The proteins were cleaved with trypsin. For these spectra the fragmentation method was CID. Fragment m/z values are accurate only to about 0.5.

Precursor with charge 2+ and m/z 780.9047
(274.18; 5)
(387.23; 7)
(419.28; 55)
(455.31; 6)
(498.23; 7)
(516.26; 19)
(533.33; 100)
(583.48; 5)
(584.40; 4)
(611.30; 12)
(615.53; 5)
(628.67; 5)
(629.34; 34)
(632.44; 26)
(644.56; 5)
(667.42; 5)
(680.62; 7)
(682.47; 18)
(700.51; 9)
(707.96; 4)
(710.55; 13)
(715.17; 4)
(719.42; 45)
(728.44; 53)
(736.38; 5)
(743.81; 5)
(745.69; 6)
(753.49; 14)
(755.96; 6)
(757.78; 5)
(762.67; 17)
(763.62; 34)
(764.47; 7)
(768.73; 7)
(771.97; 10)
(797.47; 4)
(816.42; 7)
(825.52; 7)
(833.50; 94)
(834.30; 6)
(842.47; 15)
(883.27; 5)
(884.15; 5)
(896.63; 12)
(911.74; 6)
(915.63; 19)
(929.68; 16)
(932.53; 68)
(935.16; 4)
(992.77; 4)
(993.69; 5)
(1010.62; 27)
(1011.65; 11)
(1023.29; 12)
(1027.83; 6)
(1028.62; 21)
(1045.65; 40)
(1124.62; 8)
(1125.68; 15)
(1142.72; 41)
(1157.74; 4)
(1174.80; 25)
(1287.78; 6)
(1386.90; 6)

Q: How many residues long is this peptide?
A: Its length is 14 residues.

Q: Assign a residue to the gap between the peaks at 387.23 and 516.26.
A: Measured gap 129.03 versus residue mass 129.04: a match to glutamate (E).

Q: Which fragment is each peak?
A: 274.18 (b3), 387.23 (b4), 419.28 (y3), 498.23 (b5-H2O), 516.26 (b5), 533.33 (y4), 611.30 (b6-H2O), 629.34 (b6), 632.44 (y5), 644.56 (y11^2), 710.55 (b7-H2O), 719.42 (y6), 728.44 (b7), 771.97 (p-H2O^2), 816.42 (y7-NH3), 825.52 (b8-NH3), 833.50 (y7), 842.47 (b8), 929.68 (b9), 932.53 (y8), 1010.62 (b10-H2O), 1011.65 (b10-H2O isotope), 1028.62 (b10), 1045.65 (y9), 1124.62 (b11-H2O), 1125.68 (b11-NH3), 1142.72 (b11), 1157.74 (y10-NH3), 1174.80 (y10), 1287.78 (y11)

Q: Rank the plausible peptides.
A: SGEIELVNSVNPFR
Certainty: 99%

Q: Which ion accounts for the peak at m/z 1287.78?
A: Peak at m/z 1287.78, assigned y11: the last 11 residues (IELVNSVNPFR), charge 1+.